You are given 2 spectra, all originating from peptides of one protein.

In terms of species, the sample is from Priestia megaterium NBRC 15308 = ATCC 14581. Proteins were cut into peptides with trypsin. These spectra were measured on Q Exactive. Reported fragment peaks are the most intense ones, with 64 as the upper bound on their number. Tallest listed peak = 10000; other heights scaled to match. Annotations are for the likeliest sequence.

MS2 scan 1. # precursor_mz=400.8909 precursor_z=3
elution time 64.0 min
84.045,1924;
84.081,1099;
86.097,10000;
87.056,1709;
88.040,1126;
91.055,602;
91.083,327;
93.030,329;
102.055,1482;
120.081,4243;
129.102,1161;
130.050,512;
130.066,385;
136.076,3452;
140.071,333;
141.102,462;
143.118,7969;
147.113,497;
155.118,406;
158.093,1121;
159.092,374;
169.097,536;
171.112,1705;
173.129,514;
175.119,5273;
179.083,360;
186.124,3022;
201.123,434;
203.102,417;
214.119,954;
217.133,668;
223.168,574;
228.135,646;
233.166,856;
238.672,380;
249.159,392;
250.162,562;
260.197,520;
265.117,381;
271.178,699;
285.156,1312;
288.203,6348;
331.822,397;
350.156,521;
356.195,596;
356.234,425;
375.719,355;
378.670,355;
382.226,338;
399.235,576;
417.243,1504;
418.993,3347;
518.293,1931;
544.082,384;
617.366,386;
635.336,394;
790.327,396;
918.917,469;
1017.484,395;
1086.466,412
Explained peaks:
175.119: y1 +R
288.203: y2 +L
417.243: y3 +E
518.293: y4 +T
617.366: y5 +V
171.112: b2 +GL
285.156: b3 +N
158.093: y1-NH3
271.178: y2-NH3
399.235: y3-H2O
143.118: a2
173.129: internal VT-CO
186.124: internal NV-CO
201.123: internal VT
214.119: internal NV
228.135: internal LN
84.045: imm. E-H2O
86.097: imm. L/I
87.056: imm. N
102.055: imm. E
Suggested sequence: GLNVAEVTELR (almost certain)

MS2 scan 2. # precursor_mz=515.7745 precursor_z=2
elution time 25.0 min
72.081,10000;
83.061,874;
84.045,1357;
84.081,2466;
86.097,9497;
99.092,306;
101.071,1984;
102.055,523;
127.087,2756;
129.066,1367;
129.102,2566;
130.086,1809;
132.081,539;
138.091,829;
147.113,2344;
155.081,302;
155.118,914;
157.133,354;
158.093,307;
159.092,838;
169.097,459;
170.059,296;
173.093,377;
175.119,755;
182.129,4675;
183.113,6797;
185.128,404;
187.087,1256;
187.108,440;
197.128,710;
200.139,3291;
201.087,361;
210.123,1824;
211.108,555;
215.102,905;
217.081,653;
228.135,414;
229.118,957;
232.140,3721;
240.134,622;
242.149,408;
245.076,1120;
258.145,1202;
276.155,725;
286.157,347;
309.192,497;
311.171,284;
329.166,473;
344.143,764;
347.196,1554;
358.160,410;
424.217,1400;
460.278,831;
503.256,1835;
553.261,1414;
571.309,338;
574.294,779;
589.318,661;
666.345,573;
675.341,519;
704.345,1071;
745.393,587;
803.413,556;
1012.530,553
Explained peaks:
147.113: y1 +K
276.155: y2 +E
347.196: y3 +A
460.278: y4 +I
589.318: y5 +E
704.345: y6 +D
803.413: y7 +V
228.135: b2 +QV
129.102: y1-H2O
130.086: y1-NH3
258.145: y2-H2O
571.309: y5-H2O
286.157: y5-H2O²⁺
210.123: b2-H2O
211.108: b2-NH3
309.192: b3-H2O
424.217: b4-H2O
553.261: b5-H2O
666.345: b6-H2O
101.071: a1
200.139: a2
157.133: internal IA-CO
173.093: internal AE-CO
185.128: internal IA
187.108: internal VD-CO
201.087: internal AE
215.102: internal VD
217.081: internal DE-CO
245.076: internal DE
344.143: internal VDE
358.160: internal DEI
72.081: imm. V
84.045: imm. E-H2O
84.081: imm. K-NH3
86.097: imm. L/I
102.055: imm. E
Suggested sequence: QVVDEIAEK (almost certain)
Probably mixed in: GALDTAGVDGR, charge 2, m/z 516.26; its peaks: b2 129.066, y1 175.119, y2 232.140, b3 242.149, y5 503.256, y6 574.294, y7 675.341

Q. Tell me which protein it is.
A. Large ribosomal subunit protein uL10 (rplJ, A0A0B6ANX8).

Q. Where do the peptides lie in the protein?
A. QVVDEIAEK (10-18), GLNVAEVTELR (32-42).

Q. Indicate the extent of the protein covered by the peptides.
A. Sequence coverage: 20/166 residues, 12%.